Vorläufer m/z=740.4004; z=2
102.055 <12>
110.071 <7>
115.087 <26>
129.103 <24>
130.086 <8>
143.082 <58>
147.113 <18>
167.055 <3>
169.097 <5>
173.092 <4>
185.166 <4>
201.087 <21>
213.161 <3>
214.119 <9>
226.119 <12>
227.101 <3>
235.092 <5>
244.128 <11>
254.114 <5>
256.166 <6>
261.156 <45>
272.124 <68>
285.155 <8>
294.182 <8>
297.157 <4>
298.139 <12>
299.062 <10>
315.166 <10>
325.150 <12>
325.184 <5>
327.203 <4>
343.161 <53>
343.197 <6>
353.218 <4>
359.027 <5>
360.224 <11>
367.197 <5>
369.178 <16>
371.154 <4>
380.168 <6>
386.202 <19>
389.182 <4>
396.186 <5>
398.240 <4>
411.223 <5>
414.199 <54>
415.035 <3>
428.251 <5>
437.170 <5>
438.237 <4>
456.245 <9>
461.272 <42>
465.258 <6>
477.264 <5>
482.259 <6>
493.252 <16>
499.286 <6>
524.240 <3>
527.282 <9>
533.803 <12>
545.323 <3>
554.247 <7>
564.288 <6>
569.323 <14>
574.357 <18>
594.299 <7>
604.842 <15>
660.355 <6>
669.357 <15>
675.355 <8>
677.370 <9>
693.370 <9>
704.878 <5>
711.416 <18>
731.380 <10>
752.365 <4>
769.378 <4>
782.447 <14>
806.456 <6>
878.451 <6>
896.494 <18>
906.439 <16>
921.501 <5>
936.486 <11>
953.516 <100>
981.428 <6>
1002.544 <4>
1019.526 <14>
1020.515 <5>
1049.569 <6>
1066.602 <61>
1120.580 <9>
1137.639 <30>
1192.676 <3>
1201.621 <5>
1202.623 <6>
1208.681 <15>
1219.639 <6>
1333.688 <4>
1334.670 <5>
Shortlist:
1) AAEAALGNAHITVNK, very high
Elemental formula: C63H106N20O21
Mass error: +1.4 ppm
Share of listed intensity explained: 78%
Cleavages seen: 14 of 14
Source protein: Serine hydroxymethyltransferase 1 (glyA1, Q2SYS4)
Protein positions: 330-344
Residues the ladder does not order: none
Ion assignments:
immonium E	102.055
immonium H	110.071
a2	115.087
y1-H2O	129.103
y1-NH3	130.086
b2	143.082
y1	147.113
internal AE-CO	173.092
internal AE	201.087
internal VN	214.119
a3	244.128
b3-H2O	254.114
internal AAL	256.166
y2	261.156
b3	272.124
internal LGN	285.155
a4	315.166
b4-H2O	325.150
b4	343.161
y3-NH3	343.197
y3	360.224
internal GNAH	380.168
a5	386.202
b5-H2O	396.186
b5	414.199
internal ITVN	428.251
y4	461.272
y9^2	477.264
a6	499.286
b6	527.282
y10^2	533.803
y11^2	569.323
y5	574.357
y12^2	604.842
y13-H2O^2	660.355
y13^2	669.357
y14^2	704.878
y6	711.416
b9-NH3	752.365
b9	769.378
y7	782.447
a10	878.451
y8	896.494
b10	906.439
y9-NH3	936.486
y9	953.516
b11	1019.526
y10-NH3	1049.569
y10	1066.602
b12	1120.580
y11	1137.639
b13-NH3	1202.623
y12	1208.681
b13	1219.639
b14	1333.688

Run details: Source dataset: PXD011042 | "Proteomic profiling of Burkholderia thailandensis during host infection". Species in the dataset: Homo sapiens and Burkholderia thailandensis. Recorded for this sample: extract: total lysate (input); fraction: gel band 9. Digest: trypsin. Spectrometer: Q Exactive.